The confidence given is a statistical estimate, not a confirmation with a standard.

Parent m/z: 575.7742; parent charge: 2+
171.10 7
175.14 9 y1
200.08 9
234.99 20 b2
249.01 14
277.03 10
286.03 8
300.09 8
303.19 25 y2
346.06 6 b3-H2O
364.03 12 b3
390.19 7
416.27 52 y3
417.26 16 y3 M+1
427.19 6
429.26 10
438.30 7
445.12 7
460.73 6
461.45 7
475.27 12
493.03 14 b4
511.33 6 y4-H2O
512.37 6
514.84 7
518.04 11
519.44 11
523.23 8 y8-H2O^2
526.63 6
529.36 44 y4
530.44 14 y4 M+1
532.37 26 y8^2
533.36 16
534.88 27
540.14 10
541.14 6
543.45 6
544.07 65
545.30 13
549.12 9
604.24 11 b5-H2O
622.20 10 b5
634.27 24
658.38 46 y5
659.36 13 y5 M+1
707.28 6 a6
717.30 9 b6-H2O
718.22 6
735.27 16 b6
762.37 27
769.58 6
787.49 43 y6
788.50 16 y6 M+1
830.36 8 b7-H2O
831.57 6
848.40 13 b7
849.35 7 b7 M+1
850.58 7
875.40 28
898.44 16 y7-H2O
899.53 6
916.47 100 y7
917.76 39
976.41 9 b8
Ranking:
1. SM[Oxidation]EEELLQR: very high
Chemical formula: C46H79N13O19S; Precursor error: +0.2 ppm; Share of listed intensity explained: 56%; Backbone bonds with an ion: 8 of 8; Measured neutral mass: 1149.534 Da; Order taken from the database: none

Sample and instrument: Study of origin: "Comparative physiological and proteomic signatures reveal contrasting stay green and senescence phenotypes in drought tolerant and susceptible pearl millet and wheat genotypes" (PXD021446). The study covers Triticum aestivum and [Pennisetum] glaucum subsp. monodii. Recorded for this sample: extract: total protein, SDS-PAGE pre-fractionated, in-gel tryptic digest. Enzymatic digestion was performed using trypsin. Instrument: LTQ Orbitrap Elite (fragmentation by CID). Expect fragment mass errors of up to 0.5 m/z.